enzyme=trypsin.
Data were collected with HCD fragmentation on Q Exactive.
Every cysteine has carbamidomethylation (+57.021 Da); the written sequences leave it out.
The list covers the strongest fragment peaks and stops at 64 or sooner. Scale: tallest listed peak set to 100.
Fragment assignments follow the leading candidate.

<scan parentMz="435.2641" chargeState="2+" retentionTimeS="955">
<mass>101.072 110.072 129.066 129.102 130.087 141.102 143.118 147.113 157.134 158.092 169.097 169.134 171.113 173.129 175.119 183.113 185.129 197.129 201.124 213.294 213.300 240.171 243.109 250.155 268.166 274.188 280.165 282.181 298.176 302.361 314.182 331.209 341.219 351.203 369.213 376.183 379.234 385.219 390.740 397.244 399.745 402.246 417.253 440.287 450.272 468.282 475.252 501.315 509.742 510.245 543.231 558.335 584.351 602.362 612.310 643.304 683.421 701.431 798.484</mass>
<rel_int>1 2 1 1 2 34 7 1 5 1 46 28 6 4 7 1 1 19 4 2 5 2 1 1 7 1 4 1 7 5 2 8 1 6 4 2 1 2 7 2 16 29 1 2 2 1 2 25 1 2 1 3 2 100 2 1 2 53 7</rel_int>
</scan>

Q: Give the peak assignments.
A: 175.119 is y1+ +R | 274.188 is y2+ +V | 331.209 is y3+ +G | 402.246 is y4+ +A | 501.315 is y5+ +V | 602.362 is y6+ +T | 701.431 is y7+ +V | 798.484 is y8+ +P | 399.745 is y8++ | 169.097 is b2+ +AP | 268.166 is b3+ +V | 369.213 is b4+ +T | 468.282 is b5+ +V | 158.092 is y1-NH3+ | 314.182 is y3-NH3+ | 385.219 is y4-NH3+ | 584.351 is y6-H2O+ | 683.421 is y7-H2O+ | 390.740 is y8-H2O++ | 250.155 is b3-H2O+ | 351.203 is b4-H2O+ | 450.272 is b5-H2O+ | 141.102 is a2+ | 240.171 is a3+ | 440.287 is a5+ | 101.072 is internal AG-CO | 129.066 is internal AG | 169.134 is internal PV-CO | 173.129 is internal VT-CO | 183.113 is internal VT-H2O | 197.129 is internal PV | 201.124 is internal VT | 280.165 is internal PVT-H2O | 298.176 is internal PVT | 397.244 is internal PVTV

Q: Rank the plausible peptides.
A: APVTVAGVR
Chance of being right: 0.99
Further peaks fit a co-eluting peptide: VAIGANYHVNDK [z=3] - 147.113 is y1+ | 171.113 is b2+ | 341.219 is b4+ | 376.183 is y3+ | 475.252 is y4+ | 612.310 is y5+